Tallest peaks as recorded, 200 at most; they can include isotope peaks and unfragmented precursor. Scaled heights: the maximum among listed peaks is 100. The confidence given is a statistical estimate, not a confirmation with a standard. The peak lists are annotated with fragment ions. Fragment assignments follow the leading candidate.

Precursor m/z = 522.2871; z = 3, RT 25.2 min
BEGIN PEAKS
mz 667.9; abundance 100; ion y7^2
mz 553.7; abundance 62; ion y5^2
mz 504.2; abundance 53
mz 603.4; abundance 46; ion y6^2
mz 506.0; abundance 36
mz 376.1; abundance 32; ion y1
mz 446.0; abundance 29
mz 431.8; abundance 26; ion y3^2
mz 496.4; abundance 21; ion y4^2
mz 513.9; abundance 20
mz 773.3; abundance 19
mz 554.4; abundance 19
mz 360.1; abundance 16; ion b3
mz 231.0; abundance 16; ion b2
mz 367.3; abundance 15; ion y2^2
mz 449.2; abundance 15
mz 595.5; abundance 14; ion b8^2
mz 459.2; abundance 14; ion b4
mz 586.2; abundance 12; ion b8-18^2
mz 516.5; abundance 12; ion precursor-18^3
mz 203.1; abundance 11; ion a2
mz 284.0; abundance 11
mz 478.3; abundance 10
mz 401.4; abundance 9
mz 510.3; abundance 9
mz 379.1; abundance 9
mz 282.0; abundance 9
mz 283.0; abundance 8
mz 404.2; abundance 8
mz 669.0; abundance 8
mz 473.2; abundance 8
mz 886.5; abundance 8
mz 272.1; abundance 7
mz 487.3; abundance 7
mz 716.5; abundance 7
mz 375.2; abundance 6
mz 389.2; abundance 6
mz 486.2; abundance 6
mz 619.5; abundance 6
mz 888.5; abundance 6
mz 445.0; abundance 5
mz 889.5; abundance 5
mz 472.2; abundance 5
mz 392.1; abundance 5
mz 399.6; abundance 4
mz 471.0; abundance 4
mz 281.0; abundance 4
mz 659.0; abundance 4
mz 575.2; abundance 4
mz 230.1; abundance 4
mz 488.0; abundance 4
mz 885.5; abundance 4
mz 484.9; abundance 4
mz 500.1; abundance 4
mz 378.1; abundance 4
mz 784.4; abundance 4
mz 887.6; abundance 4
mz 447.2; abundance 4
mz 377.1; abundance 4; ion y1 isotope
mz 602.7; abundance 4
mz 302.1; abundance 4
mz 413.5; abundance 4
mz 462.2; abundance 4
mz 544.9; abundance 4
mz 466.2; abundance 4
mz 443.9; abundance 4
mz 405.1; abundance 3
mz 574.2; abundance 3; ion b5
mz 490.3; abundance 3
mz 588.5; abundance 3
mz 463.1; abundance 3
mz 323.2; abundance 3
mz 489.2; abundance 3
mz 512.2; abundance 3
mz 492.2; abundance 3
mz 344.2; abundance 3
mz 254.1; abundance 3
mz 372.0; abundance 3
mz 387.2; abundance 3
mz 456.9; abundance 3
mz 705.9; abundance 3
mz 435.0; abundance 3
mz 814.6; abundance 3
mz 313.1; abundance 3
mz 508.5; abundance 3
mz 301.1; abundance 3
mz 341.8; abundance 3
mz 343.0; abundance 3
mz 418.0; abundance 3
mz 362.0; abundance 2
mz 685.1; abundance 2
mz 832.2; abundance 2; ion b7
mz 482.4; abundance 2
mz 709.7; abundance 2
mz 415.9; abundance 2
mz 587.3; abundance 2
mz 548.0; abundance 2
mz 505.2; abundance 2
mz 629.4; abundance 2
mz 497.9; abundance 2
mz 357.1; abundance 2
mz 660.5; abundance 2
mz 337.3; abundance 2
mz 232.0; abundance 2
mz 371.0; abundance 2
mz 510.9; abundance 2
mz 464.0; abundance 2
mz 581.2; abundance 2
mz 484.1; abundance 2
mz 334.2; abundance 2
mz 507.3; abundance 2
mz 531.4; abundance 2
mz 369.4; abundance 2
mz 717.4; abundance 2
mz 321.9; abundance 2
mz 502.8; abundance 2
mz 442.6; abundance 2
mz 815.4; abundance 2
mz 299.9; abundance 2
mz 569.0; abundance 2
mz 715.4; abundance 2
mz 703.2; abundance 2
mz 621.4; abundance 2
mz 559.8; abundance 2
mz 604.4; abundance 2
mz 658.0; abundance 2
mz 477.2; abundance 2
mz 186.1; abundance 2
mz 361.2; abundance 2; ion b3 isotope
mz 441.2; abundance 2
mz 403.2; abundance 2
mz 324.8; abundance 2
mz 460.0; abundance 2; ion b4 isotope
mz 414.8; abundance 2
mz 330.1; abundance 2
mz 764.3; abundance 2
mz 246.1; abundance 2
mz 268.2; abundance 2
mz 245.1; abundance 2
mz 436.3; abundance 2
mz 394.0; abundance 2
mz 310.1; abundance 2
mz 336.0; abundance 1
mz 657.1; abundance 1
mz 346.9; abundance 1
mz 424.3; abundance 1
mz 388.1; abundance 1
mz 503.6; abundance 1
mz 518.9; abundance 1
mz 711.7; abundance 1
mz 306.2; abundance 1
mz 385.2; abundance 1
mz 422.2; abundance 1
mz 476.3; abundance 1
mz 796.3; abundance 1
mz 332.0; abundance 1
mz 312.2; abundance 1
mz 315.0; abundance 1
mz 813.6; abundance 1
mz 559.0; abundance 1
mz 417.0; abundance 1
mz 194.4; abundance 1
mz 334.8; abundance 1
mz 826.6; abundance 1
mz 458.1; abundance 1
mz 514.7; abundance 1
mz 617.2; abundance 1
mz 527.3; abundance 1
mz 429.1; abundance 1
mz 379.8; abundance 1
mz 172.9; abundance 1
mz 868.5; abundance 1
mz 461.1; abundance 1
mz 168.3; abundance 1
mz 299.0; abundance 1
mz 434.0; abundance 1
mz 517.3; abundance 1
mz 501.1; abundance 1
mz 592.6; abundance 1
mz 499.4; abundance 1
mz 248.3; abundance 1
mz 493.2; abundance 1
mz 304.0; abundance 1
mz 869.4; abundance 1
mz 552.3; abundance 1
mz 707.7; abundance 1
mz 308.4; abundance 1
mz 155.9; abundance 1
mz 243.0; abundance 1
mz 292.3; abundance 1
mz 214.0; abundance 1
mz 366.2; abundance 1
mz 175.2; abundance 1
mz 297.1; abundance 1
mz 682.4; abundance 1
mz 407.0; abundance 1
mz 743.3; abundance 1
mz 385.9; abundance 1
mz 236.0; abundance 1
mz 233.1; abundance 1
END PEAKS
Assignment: TEEVDEEK[TMT6plex]K[TMT6plex] - confident, 99%
PTMs: a TMT 6/10/11-plex tag on K8 and a TMT 6/10/11-plex tag on K9
Formula: C61[13C]8H115N13[15N]2O25
Calculated monoisotopic mass: 1563.8398 Da
Share of listed intensity explained: 38%
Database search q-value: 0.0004
Protein: Tyrosine-protein kinase BAZ1B (BAZ1B, Q9UIG0)
Organism: Homo sapiens
Observed mass: 1563.839 Da
Stretches of unproven order: T1-E2

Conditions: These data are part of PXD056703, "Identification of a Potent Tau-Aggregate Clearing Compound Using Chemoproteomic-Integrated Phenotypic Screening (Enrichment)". The sample under study is from Homo sapiens. Sample conditions: strain: SH-SY5Y; material: cell lysate; extract: streptavidin enrichment of probe-labelled proteins. Digested with trypsin. Mass spectrometer Orbitrap Fusion Lumos, fragmentation CID. Fragments were measured at unit resolution, so match them within 0.5 m/z.